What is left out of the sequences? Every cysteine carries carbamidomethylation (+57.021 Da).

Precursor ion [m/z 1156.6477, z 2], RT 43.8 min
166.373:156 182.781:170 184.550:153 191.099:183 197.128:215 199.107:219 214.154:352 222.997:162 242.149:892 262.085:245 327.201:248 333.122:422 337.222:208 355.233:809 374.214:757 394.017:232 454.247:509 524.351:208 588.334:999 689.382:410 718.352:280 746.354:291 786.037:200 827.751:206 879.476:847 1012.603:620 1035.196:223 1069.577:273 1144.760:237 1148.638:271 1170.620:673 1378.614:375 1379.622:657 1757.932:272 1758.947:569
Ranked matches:
#1 QLIISPPMKYEPLITPTGVSK, good
Elemental formula: C107H178N24O30S
Calculated mass: 2311.2861 Da
Protein: Hypothetical lipoprotein (Fjoh_0663, A5FM71)
Location: 71-91
Species: Flavobacterium johnsoniae
Measured neutral mass: 2311.281 Da
Residues the ladder does not order: Q1-L2, I4-S5, P6-E11, P12-I14, P16-K21
Ion assignments:
  214.15 a2
  242.15 b2
  337.22 b3-H2O
  355.23 b3
  454.25 internal-PPMK
  588.33 y6
  689.38 y7
  746.35 internal-PPMKYE
  879.48 y16++
  1012.60 y10
  1757.93 y16
  1758.95 y16 isotope

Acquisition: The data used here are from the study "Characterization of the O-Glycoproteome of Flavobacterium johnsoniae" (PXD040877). Organism of origin: Flavobacterium johnsoniae UW101. Sample conditions: strain: UW101; extract: SDS-PAGE gel bands, trypsin digest. Enzyme used for proteolysis: trypsin. For these measurements the instrument was Orbitrap Fusion Lumos.